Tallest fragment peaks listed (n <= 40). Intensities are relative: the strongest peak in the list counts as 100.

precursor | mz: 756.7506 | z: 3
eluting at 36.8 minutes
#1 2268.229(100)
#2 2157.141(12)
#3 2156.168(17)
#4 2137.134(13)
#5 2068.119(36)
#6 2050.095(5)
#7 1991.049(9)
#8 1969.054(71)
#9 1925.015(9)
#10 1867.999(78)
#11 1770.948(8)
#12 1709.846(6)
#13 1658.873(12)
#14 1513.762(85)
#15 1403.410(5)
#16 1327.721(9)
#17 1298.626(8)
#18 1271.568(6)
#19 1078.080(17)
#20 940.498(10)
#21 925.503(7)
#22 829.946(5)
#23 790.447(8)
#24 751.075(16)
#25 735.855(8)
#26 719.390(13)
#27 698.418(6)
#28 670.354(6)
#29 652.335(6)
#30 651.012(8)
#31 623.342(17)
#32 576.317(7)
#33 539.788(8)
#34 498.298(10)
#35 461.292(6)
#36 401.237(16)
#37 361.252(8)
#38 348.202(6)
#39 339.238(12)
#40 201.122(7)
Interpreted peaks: 698.418 (y(6)) | 539.788 (y(9) 2+) | 1867.999 (y(16)) | 1969.054 (y(17)) | 2068.119 (y(18)) | 1078.080 (y(19) 2+) | 201.122 (b(2)) | 401.237 (b(4)) | 498.298 (b(5)) | 1327.721 (b(12)) | 1770.948 (b(16)) | 925.503 (y(16)-H2O 2+) | 2050.095 (y(18)-H2O) | 2137.134 (y(19)-H2O) | 1991.049 (b(18)-H2O) | 751.075 (precursor-NH3 3+) | 2268.229 (precursor) | 348.202 (int PLH) | 576.317 (int PLHID)
Call: ISVTPLHIDLTHNETVHTLK
Conf.: strong
Modified residues: none
Molecular formula: C101H166N28O31
Share of listed intensity explained: 62%
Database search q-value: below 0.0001
Source protein: 5'-nucleotidase SurE (surE, B8GX52)
Residues: 231-250
Neutral mass: 2267.230 Da
Order not fixed by the main ion series: L6-T11, N13-E14, T15-V16, H17-K20

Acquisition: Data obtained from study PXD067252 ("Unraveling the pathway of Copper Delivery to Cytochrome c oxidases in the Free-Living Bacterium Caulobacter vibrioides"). The sample analysed here came from Caulobacter vibrioides NA1000. Sample conditions: strain: NA1000; material: whole cells. Peptides were generated by digestion with trypsin. The instrument was timsTOF Pro.